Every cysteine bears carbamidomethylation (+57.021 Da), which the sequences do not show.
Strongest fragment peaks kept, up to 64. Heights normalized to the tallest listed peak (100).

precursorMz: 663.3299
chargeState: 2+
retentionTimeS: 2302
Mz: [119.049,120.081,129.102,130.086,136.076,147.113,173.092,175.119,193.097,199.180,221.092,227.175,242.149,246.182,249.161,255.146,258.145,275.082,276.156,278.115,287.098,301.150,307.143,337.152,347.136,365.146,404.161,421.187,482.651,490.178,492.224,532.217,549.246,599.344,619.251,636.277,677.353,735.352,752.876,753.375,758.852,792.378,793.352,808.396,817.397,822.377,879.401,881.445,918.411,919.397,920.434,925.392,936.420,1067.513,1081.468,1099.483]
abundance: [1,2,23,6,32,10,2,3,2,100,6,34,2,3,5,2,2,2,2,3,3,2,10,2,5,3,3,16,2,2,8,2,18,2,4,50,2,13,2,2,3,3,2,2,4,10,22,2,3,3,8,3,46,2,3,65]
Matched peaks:
y(1)-H2O 129.102
y(1)-NH3 130.086
Imm-Y 136.076
y(1) 147.113
int. YG-CO 193.097
a(2) 199.180
int. YG 221.092
b(2) 227.175
int. NC 275.082
int. YGG 278.115
int. GGSV 301.150
y(2) 307.143
int. YGGS 365.146
y(3)-NH3 404.161
y(3) 421.187
y(4) 492.224
y(5)-NH3 532.217
y(5) 549.246
y(6)-NH3 619.251
y(6) 636.277
y(7) 735.352
y(8) 822.377
y(9) 879.401
y(10)-H2O 918.411
y(10)-NH3 919.397
y(10) 936.420
y(11)-H2O 1081.468
y(11) 1099.483
Possible peptides:
#1 IIYGGSVSGANCK, confident, 99%
PTMs: only the fixed ones
Monoisotopic mass: 1324.6445 Da
Error: +0.5 ppm
Explained intensity: 87%
Backbone bonds with an ion: 11 of 12
Organism: Solanum lycopersicum
Order not shown by the fragments: none

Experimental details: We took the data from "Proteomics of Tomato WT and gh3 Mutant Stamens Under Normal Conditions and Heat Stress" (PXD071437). The sample under study is from Solanum lycopersicum. Experimental condition: strain: Micro-Tom; material: stamens from 10 mm floral buds. Digest: trypsin. Acquisition instrument: Q Exactive.